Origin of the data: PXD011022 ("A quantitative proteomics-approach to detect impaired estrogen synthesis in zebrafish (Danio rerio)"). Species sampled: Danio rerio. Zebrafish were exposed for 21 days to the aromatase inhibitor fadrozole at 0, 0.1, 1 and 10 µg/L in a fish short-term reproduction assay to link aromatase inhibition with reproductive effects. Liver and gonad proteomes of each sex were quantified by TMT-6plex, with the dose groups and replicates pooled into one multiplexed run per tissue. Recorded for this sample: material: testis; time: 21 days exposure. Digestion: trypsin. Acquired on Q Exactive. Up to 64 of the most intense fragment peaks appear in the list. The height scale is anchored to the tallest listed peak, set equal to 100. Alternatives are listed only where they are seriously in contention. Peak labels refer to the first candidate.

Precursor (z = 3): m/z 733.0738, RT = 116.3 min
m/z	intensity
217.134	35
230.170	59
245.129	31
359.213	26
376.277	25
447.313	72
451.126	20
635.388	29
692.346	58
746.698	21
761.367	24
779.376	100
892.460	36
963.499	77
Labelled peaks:
376.277,y1
447.313,y2
635.388,y4
359.213,b1
692.346,b4
779.376,b5
892.460,b6
963.499,b7
761.367,b5-H2O
217.134,int PF-CO
245.129,int PF
230.170,cleaved tag
Putative IDs: {"(tmt)-EFADSLAIPFLETSAK(tmt)": "99%"}
Modifications: a TMT 6/10/11-plex tag on the N-terminus and a TMT 6/10/11-plex tag on K16; Precursor error: -4.0 ppm; Backbone bonds with an ion: 8 of 15; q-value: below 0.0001; Protein match: ZRAB1B, member RAS oncogene family a (rab1ba, Q7ZUV5); Residues: 138-153; Residues whose order the peaks leave open: F2-D4, I8-E12, T13-S14